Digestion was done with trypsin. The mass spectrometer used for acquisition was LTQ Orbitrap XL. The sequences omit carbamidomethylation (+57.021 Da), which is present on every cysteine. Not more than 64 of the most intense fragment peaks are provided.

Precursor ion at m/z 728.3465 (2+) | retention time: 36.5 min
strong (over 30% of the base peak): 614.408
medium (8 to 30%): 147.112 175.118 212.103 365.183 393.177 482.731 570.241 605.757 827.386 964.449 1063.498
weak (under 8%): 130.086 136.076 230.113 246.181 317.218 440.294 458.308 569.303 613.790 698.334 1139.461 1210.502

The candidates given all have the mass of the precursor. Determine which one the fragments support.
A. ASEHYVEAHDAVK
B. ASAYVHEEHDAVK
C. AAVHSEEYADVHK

It is B, ASAYVHEEHDAVK. Matched b and y ion counts: 8 for A, 16 for B and 2 for C.

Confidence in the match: confident, 99%
Fragment annotation:
147.11	y1 +K
246.18	y2 +V
317.22	y3 +A
569.30	y5 +HD
698.33	y6 +E
827.39	y7 +E
964.45	y8 +H
482.73	y8++
1063.50	y9 +V
613.79	y10++ +Y
230.11	b3 +ASA
393.18	b4 +Y
1139.46	b10
570.24	b10++
1210.50	b11 +A
605.76	b11++
130.09	y1-NH3
212.10	b3-H2O
365.18	a4
136.08	Y immonium